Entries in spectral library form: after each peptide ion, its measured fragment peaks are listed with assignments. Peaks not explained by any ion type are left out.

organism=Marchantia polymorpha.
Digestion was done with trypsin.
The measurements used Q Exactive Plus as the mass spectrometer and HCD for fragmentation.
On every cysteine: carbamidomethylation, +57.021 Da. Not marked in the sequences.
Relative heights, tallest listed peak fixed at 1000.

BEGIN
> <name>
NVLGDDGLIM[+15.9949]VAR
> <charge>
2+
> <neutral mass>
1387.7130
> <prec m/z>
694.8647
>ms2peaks
[1175.606,389] y11
[1111.608,235] y11-CH4SO
[1062.520,470] y10
[1005.506,112] y9
[998.523,292] y10-CH4SO
[941.496,43] y9-CH4SO
[890.477,107] y8
[826.473,48] y8-CH4SO
[775.448,154] y7
[718.426,32] y6
[711.450,69] y7-CH4SO
[605.341,132] y5
[588.310,55] y11++
[541.344,37] y5-CH4SO
[492.257,97] y4
[401.165,54] int. LGDD
[345.222,36] y3
[327.202,160] b3
[309.191,31] b3-H2O
[286.139,31] int. LGD
[246.155,75] y2
[214.118,583] b2
[213.159,50] int. VL
[186.123,1000] a2
[185.164,54] int. VL-CO
[175.118,82] y1
[171.112,40] int. LG
END
Match confidence: almost certain, 99%